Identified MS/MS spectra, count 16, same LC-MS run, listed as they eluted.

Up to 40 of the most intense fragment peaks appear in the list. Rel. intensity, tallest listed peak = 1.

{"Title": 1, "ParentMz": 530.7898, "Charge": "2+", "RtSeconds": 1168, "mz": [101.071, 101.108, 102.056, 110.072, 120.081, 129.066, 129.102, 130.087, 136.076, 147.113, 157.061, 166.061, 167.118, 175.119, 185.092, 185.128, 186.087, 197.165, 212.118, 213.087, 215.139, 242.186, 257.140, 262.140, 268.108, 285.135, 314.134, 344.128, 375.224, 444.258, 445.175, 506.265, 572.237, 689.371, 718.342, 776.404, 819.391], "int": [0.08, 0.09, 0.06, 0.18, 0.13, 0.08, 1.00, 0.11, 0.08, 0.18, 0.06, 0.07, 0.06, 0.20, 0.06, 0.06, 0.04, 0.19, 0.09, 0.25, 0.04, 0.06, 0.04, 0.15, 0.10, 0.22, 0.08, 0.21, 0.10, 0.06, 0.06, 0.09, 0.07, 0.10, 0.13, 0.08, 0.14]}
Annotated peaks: 147.11 y1+, 262.14 y2+, 375.22 y3+, 506.27 y4+, 718.34 y6+, 819.39 y7+, 242.19 b2+, 129.10 y1-H2O+, 130.09 y1-NH3+, 101.11 a1+, 314.13 internal-TPD, 344.13 internal-PDM, 445.18 internal-TPDM, 572.24 internal-PDMLD
Leading candidate: KITPDMLDK
Match confidence: confident, 99%
Error: +1.5 ppm
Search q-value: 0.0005
Observed mass: 1059.565 Da

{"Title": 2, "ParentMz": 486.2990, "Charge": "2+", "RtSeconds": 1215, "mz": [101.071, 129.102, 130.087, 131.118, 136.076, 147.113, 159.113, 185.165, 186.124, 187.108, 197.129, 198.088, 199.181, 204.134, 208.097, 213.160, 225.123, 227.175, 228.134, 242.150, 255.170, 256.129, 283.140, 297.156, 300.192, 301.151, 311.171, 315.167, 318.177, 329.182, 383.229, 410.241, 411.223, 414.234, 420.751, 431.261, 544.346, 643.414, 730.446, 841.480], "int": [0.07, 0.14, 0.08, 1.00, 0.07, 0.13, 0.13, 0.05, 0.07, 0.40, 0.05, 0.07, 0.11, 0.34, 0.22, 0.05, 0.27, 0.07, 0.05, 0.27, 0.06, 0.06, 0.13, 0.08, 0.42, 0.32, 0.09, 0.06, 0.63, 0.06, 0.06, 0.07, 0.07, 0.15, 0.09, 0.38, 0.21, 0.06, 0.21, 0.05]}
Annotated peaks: 147.11 y1+, 204.13 y2+, 318.18 y3+, 431.26 y4+, 544.35 y5+, 643.41 y6+, 730.45 y7+, 242.15 b2+, 329.18 b3+, 129.10 y1-H2O+, 130.09 y1-NH3+, 186.12 y2-H2O+, 187.11 y2-NH3+, 301.15 y3-NH3+, 414.23 y4-NH3+, 841.48 y8-NH3+, 420.75 y8-H2O++, 225.12 b2-NH3+, 311.17 b3-H2O+, 410.24 b4-H2O+, 411.22 b4-NH3+, 185.17 internal-VI-CO, 199.18 internal-II-CO, 213.16 internal-VI, 227.18 internal-II, 228.13 internal-IN, 297.16 internal-QSV-H2O, 300.19 internal-SVI, 315.17 internal-QSV, 101.07 immonium Q
Leading candidate: LQSVIINGK
Match confidence: confident, 99%
Error: +2.4 ppm
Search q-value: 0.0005
Observed mass: 970.583 Da

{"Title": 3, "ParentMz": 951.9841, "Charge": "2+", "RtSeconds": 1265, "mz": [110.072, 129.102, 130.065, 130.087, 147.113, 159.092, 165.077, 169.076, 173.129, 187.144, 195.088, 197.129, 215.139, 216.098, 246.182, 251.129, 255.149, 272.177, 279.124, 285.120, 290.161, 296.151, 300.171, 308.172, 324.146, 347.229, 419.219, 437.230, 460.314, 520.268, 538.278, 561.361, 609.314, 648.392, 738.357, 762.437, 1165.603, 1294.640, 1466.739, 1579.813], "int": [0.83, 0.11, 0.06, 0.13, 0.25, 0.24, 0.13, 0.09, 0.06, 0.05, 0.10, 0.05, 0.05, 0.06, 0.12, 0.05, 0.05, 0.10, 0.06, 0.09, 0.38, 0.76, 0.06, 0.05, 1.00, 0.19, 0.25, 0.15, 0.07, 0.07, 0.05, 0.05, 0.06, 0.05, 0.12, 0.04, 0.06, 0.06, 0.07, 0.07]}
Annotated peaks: 147.11 y1+, 246.18 y2+, 347.23 y3+, 460.31 y4+, 561.36 y5+, 648.39 y6+, 762.44 y7+, 1165.60 y11+, 1294.64 y12+, 1466.74 y14+, 1579.81 y15+, 324.15 b2+, 437.23 b3+, 538.28 b4+, 609.31 b5+, 738.36 b6+, 129.10 y1-H2O+, 130.09 y1-NH3+, 419.22 b3-H2O+, 520.27 b4-H2O+, 296.15 a2+, 187.14 internal-LT-CO, 197.13 internal-LT-H2O, 215.14 internal-LT, 216.10 internal-SQ, 272.18 internal-WL-CO, 300.17 internal-WL, 110.07 immonium H, 159.09 immonium W
Leading candidate: HWLTAESQSTNSTITVK
Match confidence: confident, 99%
Error: +2.8 ppm
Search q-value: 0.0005
Observed mass: 1901.954 Da

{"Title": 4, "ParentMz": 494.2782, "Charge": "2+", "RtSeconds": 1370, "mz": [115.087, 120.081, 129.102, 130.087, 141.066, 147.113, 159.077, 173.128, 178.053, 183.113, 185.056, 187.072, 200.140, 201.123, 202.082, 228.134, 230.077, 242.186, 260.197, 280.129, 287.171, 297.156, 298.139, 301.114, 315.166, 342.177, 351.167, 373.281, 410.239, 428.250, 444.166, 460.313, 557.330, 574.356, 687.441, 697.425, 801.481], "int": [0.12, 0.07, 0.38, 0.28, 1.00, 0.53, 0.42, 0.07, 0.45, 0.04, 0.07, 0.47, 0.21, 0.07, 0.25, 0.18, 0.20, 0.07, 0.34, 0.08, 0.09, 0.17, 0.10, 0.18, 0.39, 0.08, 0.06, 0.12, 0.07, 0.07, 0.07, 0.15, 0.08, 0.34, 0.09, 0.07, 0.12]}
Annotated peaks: 147.11 y1+, 260.20 y2+, 373.28 y3+, 460.31 y4+, 574.36 y5+, 687.44 y6+, 801.48 y7+, 187.07 b2+, 301.11 b3+, 129.10 y1-H2O+, 130.09 y1-NH3+, 242.19 y2-H2O+, 557.33 y5-NH3+, 159.08 a2+, 173.13 internal-SL-CO, 183.11 internal-SL-H2O, 200.14 internal-NI-CO, 201.12 internal-SL, 202.08 internal-NS, 228.13 internal-NI, 230.08 internal-DN, 297.16 internal-INS-H2O, 315.17 internal-INS, 342.18 internal-NIN, 428.25 internal-INSL
Leading candidate: ADNINSLLK
Match confidence: confident, 99%
Error: +2.2 ppm
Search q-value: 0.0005
Observed mass: 986.542 Da

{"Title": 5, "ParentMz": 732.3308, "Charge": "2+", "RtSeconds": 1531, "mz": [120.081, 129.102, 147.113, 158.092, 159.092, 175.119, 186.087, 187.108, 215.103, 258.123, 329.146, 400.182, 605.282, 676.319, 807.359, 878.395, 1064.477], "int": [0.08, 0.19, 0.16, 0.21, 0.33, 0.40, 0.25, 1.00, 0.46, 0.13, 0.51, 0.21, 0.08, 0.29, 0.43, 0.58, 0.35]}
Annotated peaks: 175.12 y1+, 605.28 y5+, 676.32 y6+, 807.36 y7+, 878.40 y8+, 1064.48 y9+, 215.10 b2+, 329.15 b3+, 400.18 b4+, 158.09 y1-NH3+, 187.11 a2+, 186.09 internal-NA, 258.12 internal-AW, 159.09 immonium W
Leading candidate: DVNAWAMANGC(cam)VR
Match confidence: confident, 99%
Error: +1.7 ppm
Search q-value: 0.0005
Observed mass: 1462.647 Da

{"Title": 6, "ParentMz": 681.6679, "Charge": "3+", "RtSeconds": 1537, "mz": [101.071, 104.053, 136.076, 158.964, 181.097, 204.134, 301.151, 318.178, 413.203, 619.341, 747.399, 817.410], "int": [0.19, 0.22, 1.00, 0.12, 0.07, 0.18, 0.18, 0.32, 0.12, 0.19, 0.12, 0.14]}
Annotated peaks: 204.13 y2+, 318.18 y3+, 619.34 y6+, 747.40 y7+, 817.41 b7+, 301.15 y3-NH3+, 413.20 internal-PVTD, 101.07 immonium Q, 104.05 immonium M, 136.08 immonium Y
Leading candidate: YPVTDLQYNAMQSTINGK
Match confidence: fairly confident, 90%
Error: +1.9 ppm
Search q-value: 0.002
Observed mass: 2041.982 Da

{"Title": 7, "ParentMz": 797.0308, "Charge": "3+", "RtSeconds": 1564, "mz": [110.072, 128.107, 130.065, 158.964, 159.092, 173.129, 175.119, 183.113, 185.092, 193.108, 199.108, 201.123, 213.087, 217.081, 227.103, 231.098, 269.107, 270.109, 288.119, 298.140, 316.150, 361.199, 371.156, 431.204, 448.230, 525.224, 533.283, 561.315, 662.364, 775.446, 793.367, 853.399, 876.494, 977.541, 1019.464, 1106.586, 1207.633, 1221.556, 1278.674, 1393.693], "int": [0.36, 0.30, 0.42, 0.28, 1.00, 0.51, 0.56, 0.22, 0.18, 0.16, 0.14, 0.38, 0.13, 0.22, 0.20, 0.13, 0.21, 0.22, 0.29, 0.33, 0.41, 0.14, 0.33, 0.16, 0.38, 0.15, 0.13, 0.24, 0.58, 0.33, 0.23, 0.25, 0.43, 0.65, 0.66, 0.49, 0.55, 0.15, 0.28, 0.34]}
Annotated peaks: 175.12 y1+, 533.28 y4+, 793.37 y6+, 1019.46 y8+, 1221.56 y10+, 269.11 b2+, 525.22 b5+, 853.40 b8+, 110.07 immonium H, 159.09 immonium W
Leading candidate: HMANATLNWETTPEMETWAR
Match confidence: fairly confident, 90%
Error: +3.3 ppm
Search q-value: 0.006
Observed mass: 2388.071 Da
Apparently also in the isolation window: VTDATETTITISWR [z=2] - 201.12 b2+, 316.15 b3+, 361.20 y2+, 448.23 y3+, 561.32 y4+, 662.36 y5+, 775.45 y6+, 876.49 y7+, 977.54 y8+, 1106.59 y9+, 1207.63 y10+, 1278.67 y11+, 1393.69 y12+

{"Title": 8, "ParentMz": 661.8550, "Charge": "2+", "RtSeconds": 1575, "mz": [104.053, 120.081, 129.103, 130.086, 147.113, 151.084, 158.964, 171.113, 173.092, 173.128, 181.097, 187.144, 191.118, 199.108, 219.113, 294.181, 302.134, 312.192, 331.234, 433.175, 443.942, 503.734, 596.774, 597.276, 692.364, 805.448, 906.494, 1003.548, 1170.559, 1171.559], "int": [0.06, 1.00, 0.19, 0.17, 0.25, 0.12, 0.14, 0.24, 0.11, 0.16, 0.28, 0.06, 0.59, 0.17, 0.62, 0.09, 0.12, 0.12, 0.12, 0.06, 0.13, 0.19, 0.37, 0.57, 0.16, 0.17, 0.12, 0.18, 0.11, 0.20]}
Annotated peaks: 147.11 y1+, 331.23 y3+, 692.36 y6+, 805.45 y7+, 906.49 y8+, 1003.55 y9+, 219.11 b2+, 129.10 y1-H2O+, 130.09 y1-NH3+, 191.12 a2+, 171.11 internal-TP-CO, 173.09 internal-AT, 181.10 internal-TP-H2O, 199.11 internal-TP, 294.18 internal-PTL-H2O, 302.13 internal-TEA, 312.19 internal-PTL, 433.18 internal-MTEA, 104.05 immonium M, 120.08 immonium F
Leading candidate: FATPTLMTEAIK
Match confidence: confident, 99%
Error: +0.2 ppm
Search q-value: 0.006
Observed mass: 1321.695 Da

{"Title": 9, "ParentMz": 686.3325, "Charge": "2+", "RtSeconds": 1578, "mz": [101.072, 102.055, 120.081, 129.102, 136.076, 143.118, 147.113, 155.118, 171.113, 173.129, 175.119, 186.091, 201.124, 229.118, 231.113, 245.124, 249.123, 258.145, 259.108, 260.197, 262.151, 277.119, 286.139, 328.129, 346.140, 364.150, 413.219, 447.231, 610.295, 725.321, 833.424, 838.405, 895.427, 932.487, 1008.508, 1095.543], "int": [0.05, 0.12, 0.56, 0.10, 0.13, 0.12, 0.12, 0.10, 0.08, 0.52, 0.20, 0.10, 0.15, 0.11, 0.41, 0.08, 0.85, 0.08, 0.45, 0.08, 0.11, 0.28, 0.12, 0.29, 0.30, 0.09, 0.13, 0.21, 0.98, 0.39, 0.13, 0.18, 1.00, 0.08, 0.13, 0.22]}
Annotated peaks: 175.12 y1+, 262.15 y2+, 447.23 y4+, 610.30 y5+, 725.32 y6+, 838.41 y7+, 895.43 y8+, 1008.51 y9+, 1095.54 y10+, 277.12 b2+, 364.15 b3+, 245.12 y2-NH3+, 259.11 b2-H2O+, 346.14 b3-H2O+, 102.06 a1+, 249.12 a2+, 143.12 internal-IG-CO, 171.11 internal-IG, 173.13 internal-SI-CO, 201.12 internal-SI, 229.12 internal-LD, 258.15 internal-SIG, 286.14 internal-GLD, 101.07 immonium Q, 120.08 immonium F, 136.08 immonium Y
Leading candidate: EFSIGLDYGQSR
Match confidence: confident, 99%
Error: +2.8 ppm
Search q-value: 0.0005
Observed mass: 1370.650 Da

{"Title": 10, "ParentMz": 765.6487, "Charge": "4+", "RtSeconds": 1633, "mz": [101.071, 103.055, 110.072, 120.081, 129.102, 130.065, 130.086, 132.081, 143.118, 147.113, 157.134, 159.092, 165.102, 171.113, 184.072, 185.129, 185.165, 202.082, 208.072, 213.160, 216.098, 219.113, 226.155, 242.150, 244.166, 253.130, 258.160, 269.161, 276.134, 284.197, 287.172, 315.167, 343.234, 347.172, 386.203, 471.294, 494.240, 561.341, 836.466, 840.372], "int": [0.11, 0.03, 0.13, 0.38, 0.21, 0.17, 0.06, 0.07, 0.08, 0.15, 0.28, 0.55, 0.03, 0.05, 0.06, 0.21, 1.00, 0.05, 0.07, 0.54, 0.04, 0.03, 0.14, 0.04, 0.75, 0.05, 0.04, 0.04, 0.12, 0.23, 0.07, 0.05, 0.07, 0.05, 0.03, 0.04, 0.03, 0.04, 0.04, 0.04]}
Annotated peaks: 147.11 y1+, 244.17 y2+, 343.23 y3+, 561.34 y5+, 836.47 y7+, 213.16 b2+, 284.20 b3+, 129.10 y1-H2O+, 130.09 y1-NH3+, 226.16 y2-H2O+, 185.17 a2+, 143.12 internal-LG-CO, 157.13 internal-IA-CO, 171.11 internal-LG, 184.07 internal-GSG-H2O, 185.13 internal-IA, 202.08 internal-GSG, 219.11 internal-FA, 242.15 internal-ALG, 276.13 internal-FQ, 315.17 internal-LGSG, 347.17 internal-QFA, 494.24 internal-FQFA, 101.07 immonium Q, 110.07 immonium H, 120.08 immonium F
Leading candidate: VIALGSGIENDDKQHTTETTLFQFAVPK
Match confidence: fairly confident, 90%
Error: +1.5 ppm
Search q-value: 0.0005
Observed mass: 3058.566 Da

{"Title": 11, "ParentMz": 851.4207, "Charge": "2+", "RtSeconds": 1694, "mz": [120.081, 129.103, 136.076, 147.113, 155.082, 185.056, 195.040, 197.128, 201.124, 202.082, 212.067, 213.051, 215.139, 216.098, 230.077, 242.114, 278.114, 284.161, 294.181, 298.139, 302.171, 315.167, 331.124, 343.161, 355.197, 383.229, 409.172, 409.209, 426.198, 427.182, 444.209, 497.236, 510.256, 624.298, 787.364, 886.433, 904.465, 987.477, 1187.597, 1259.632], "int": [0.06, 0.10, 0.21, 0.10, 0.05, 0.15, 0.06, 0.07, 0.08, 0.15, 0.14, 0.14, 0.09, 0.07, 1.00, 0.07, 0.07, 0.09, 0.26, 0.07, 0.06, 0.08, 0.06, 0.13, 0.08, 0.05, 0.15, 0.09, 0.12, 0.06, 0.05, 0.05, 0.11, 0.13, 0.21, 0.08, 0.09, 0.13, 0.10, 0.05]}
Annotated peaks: 147.11 y1+, 294.18 y2+, 409.21 y3+, 510.26 y4+, 624.30 y5+, 787.36 y6+, 886.43 y7+, 987.48 y8+, 1187.60 y10+, 230.08 b2+, 343.16 b3+, 444.21 b4+, 129.10 y1-H2O+, 212.07 b2-H2O+, 213.05 b2-NH3+, 426.20 b4-H2O+, 427.18 b4-NH3+, 497.24 b5-H2O+, 202.08 a2+, 315.17 a3+, 197.13 internal-LT-H2O, 201.12 internal-SL, 215.14 internal-LT, 216.10 internal-NT, 278.11 internal-YN, 284.16 internal-SLT-H2O, 302.17 internal-SLT, 331.12 internal-NTD, 120.08 immonium F, 136.08 immonium Y
Leading candidate: DNLTASLTVYNTDFK
Match confidence: confident, 99%
Error: +0.7 ppm
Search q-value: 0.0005
Observed mass: 1700.827 Da

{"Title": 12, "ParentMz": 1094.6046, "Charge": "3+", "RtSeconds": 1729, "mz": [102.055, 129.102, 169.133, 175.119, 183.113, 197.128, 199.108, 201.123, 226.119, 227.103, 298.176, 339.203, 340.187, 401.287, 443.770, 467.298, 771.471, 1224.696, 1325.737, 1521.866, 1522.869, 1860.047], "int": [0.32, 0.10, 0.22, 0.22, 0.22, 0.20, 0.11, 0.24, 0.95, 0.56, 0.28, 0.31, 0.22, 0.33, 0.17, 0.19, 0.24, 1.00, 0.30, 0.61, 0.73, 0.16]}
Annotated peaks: 175.12 y1+, 401.29 y3+, 771.47 y7+, 1224.70 y11+, 1325.74 y12+, 1521.87 y14+, 1860.05 y17+, 201.12 b2+, 183.11 b2-H2O+, 169.13 internal-PV-CO, 197.13 internal-PV, 199.11 internal-TP, 226.12 internal-PQ, 227.10 internal-EP, 298.18 internal-PVT, 339.20 internal-PQL, 340.19 internal-PEI, 467.30 internal-KPQL, 102.06 immonium E, 1522.87 y14+ isotope
Leading candidate: LSEPEIQFHNVKPQLPVTPENLAAIDLIR
Match confidence: fairly confident, 90%
Error: +3.0 ppm
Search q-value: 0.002
Observed mass: 3280.792 Da

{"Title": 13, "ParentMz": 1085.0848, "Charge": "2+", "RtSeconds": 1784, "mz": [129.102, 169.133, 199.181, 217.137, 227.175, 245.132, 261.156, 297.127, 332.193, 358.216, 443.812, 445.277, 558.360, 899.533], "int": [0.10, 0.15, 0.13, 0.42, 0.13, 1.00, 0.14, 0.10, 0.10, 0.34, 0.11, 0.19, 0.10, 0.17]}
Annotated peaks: 261.16 y2+, 332.19 y3+, 445.28 y4+, 558.36 y5+, 899.53 y9+, 245.13 b2+, 358.22 b3+, 129.10 y1-H2O+, 217.14 a2+, 199.18 internal-LI-CO, 227.18 internal-LI
Leading candidate: LMLINPTDSDAVGNAVILANK
Match confidence: fairly confident, 90%
Error: +1.8 ppm
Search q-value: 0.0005
Observed mass: 2168.155 Da

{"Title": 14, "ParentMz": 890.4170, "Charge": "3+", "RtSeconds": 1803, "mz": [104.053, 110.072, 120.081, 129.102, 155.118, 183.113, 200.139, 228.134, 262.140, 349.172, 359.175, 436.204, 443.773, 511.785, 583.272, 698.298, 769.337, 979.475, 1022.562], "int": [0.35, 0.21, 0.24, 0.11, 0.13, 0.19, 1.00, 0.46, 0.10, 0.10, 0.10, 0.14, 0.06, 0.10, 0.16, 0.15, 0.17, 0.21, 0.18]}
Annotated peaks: 262.14 y2+, 349.17 y3+, 436.20 y4+, 583.27 y5+, 698.30 y6+, 769.34 y7+, 228.13 b2+, 359.18 b3+, 129.10 y1-H2O+, 200.14 a2+, 104.05 immonium M, 110.07 immonium H, 120.08 immonium F
Leading candidate: NLMQSEIYHFAQNNPLADFSSDK
Match confidence: fairly confident, 90%
Error: +2.4 ppm
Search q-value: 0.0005
Observed mass: 2668.229 Da

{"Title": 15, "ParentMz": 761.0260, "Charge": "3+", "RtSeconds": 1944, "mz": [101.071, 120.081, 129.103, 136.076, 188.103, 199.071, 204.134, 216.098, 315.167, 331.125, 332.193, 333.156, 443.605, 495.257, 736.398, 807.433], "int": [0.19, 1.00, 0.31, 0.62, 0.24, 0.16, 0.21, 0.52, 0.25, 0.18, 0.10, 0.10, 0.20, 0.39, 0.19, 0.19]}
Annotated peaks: 204.13 y2+, 332.19 y3+, 495.26 y4+, 736.40 y6+, 807.43 y7+, 216.10 b2+, 331.13 b3+, 129.10 y1-H2O+, 315.17 y3-NH3+, 199.07 b2-NH3+, 188.10 a2+, 333.16 internal-NFA, 101.07 immonium Q, 120.08 immonium F, 136.08 immonium Y
Leading candidate: NTDMFGYVDGLNFALQYQGK
Match confidence: fairly confident, 90%
Error: +1.8 ppm
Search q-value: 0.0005
Observed mass: 2280.056 Da

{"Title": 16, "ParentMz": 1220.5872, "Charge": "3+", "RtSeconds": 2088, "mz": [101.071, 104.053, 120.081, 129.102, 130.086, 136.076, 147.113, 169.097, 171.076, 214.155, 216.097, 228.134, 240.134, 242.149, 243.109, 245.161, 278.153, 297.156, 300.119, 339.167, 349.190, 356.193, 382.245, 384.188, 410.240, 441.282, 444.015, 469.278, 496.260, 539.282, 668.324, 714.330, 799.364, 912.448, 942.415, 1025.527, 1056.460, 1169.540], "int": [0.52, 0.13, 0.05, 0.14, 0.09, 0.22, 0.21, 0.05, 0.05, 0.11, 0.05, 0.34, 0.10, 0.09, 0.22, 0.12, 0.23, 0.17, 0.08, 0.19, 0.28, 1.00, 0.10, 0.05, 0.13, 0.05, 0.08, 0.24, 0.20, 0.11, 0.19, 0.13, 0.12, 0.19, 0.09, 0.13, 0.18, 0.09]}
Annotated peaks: 147.11 y1+, 278.15 y2+, 349.19 y3+, 496.26 y4+, 714.33 y6+, 942.42 y8+, 1056.46 y9+, 1169.54 y10+, 228.13 b2+, 356.19 b3+, 469.28 b4+, 129.10 y1-H2O+, 130.09 y1-NH3+, 339.17 b3-NH3+, 441.28 a4+, 169.10 internal-PA, 214.16 internal-QL-CO, 216.10 internal-NT, 240.13 internal-PAA, 242.15 internal-QL, 243.11 internal-NQ, 297.16 internal-PAAG, 410.24 internal-QLPA, 539.28 internal-PAAGIE, 101.07 immonium Q, 104.05 immonium M, 120.08 immonium F, 136.08 immonium Y
Leading candidate: LNQLPAAGIEEMLLSTESYSGANTLNNNSMFAMK
Match confidence: fairly confident, 90%
Error: +2.2 ppm
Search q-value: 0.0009
Observed mass: 3658.740 Da

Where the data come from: Digestion protease: trypsin. Instrument: Q Exactive.